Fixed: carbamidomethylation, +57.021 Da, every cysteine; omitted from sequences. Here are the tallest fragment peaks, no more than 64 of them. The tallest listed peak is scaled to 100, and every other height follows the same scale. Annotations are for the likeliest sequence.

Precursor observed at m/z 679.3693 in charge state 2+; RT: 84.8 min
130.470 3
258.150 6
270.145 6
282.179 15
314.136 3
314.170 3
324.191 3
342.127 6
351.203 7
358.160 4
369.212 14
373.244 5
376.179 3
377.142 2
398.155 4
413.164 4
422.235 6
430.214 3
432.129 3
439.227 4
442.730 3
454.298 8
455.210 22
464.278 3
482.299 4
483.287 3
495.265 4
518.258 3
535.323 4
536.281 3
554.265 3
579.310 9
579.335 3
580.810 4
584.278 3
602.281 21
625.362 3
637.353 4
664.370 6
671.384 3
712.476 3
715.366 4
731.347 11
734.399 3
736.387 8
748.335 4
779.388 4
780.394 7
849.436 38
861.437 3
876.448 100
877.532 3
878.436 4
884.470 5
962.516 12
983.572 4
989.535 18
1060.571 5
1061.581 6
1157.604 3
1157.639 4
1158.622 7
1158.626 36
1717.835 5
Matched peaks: 422.24 y3, 535.32 y4, 664.37 y5, 779.39 y6, 876.45 y7, 989.54 y8, 495.27 y8 2+, 1060.57 y9, 1157.60 y10, 579.31 y10 2+, 369.21 b4, 482.30 b5, 258.15 y2-NH3, 430.21 y7-NH3 2+, 351.20 b4-H2O, 464.28 b5-H2O, 454.30 a5, 282.18 int LPA, 342.13 int PDE, 358.16 int DEL, 455.21 int LPDE, 518.26 int ELFQ, 602.28 int PDELF
What it could be: {"SLPALPDELFQK": "99%"}
PTMs: none
Monoisotopic mass: 1356.7289 Da
Precursor error: -3.6 ppm
Intensity explained: 53%
Bond coverage: 8 of 11
Organism: Schizosaccharomyces pombe
Stretches of unproven order: S1-L2, F10-K12

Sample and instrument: The sample is from Schizosaccharomyces pombe 927. Sample details: material: mitochondria; extract: anti-cMyc immunoprecipitate. For digestion, trypsin was used. Run on timsTOF Pro.